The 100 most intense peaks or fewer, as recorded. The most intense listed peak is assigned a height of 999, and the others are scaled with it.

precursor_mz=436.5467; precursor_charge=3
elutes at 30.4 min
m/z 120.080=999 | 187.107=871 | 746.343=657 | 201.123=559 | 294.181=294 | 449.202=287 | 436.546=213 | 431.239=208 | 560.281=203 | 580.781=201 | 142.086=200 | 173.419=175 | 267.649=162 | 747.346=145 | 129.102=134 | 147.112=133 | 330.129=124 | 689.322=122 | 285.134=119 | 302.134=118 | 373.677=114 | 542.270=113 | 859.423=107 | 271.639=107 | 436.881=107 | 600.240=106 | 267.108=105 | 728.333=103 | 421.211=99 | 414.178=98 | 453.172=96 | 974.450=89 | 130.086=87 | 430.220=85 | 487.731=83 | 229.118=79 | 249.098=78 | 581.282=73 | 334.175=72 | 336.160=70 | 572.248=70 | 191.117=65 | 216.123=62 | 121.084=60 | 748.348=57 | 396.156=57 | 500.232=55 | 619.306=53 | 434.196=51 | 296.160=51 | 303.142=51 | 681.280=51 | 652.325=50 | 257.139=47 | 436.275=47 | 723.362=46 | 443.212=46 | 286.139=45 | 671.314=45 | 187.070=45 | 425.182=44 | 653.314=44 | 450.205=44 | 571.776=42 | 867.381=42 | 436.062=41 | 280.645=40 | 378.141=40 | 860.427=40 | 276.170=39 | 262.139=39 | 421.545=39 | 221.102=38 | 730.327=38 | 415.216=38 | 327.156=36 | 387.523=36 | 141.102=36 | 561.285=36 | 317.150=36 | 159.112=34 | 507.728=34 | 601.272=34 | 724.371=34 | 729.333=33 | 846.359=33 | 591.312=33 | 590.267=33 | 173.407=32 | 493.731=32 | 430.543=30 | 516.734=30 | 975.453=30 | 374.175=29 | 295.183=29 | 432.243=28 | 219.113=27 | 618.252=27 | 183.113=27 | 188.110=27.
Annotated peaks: y1 (147.112), y2 (294.181), y3 (431.239), y3++ (216.123), y4 (560.281), y4++ (280.645), y5 (689.322), y6 (746.343), y6++ (373.677), y7 (859.423), y7++ (430.220), y8 (974.450), y8++ (487.731), y9++ (580.781), y9+++ (387.523), b2 (334.175), b3 (449.202), b5 (619.306), b8++ (507.728), y1-H2O (129.102), y1-NH3 (130.086), y2-H2O (276.170), y4-H2O (542.270), y4-H2O++ (271.639), y5-H2O (671.314), y5-H2O++ (336.160), y6-H2O (728.333), y9-H2O++ (571.776), b2-NH3 (317.150), a3 (421.211), a5 (591.312), p-H2O+++ (430.543), p+++ (436.546), int(GE) (187.070), int(DL-CO) (201.123), int(DL) (229.118), int(EH-H2O) (249.098), int(HF-CO) (257.139), int(EH) (267.108), int(HF) (285.134), int(DLG) (286.139), int(K(+58.01)D) (302.134), int(EHF) (414.178), int(K(+58.01)DL) (415.216), int(GEEH) (453.172), imm F (120.080), imm F isotope (121.084), y2 isotope (295.183), y6++ isotope (374.175), y3 isotope (432.243), p+++ isotope (436.881), b3 isotope (450.205), y4 isotope (561.285), y9++ isotope (581.282), y6-H2O isotope (729.333), y6 isotope (747.346), y6 2nd isotope (748.348), y7 isotope (860.427), y8 isotope (975.453)
Rank 1: FK(+58.01)DLGEEHFK
Confidence in the match: 75%
Measured neutral mass: 1306.618 Da

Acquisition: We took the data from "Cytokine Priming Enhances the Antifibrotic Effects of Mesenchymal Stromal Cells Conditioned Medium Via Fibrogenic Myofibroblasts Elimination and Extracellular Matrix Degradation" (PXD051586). Organism of origin: Homo sapiens. Conditions of this sample: strain: adipose-derived mesenchymal stromal cells; material: conditioned medium; treatment: none (resting); extract: proteins retained on 3 kDa filter. The protein sample was treated with trypsin for digestion. Data were collected on Orbitrap Fusion.